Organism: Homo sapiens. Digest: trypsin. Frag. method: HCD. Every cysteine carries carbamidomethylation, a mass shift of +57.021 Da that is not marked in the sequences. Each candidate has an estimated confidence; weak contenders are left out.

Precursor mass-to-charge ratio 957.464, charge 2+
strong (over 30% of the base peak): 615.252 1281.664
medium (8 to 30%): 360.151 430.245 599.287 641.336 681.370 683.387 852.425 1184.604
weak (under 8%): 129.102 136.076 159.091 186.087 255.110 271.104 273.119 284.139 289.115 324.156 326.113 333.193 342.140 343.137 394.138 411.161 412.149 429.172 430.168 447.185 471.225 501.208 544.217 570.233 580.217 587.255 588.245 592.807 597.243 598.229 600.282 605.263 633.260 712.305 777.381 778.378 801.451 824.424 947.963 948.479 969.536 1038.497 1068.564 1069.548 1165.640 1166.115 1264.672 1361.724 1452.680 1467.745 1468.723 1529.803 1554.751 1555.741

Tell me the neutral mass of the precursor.
1912.913 Da [(m/z − 1.00728) × 2].

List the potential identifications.
* SSNASWPPEFQPGVPWK - 0.99

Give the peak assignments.
y2 (333.193), y3 (430.245), y6 (683.387), y10 (1184.604), y10++ (592.807), y11 (1281.664), y11++ (641.336), y12 (1467.745), b3 (289.115), b4 (360.151), b5 (447.185), b6 (633.260), y1-H2O (129.102), y9-H2O (1069.548), b3-H2O (271.104), b4-H2O (342.140), b5-H2O (429.172), b6-H2O (615.252), b7-H2O (712.305), a6 (605.263), NA internal (186.087), SNA-H2O internal (255.110), SNA internal (273.119), WP internal (284.139), PPE internal (324.156), PPEF internal (471.225), imm. W (159.091)

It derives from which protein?
Trinucleotide repeat-containing gene 6B protein (TNRC6B, Q9UPQ9), residues 1471 to 1487.

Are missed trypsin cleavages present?
Missed sites: 0.

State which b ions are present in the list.
b3, b4, b5 and b6.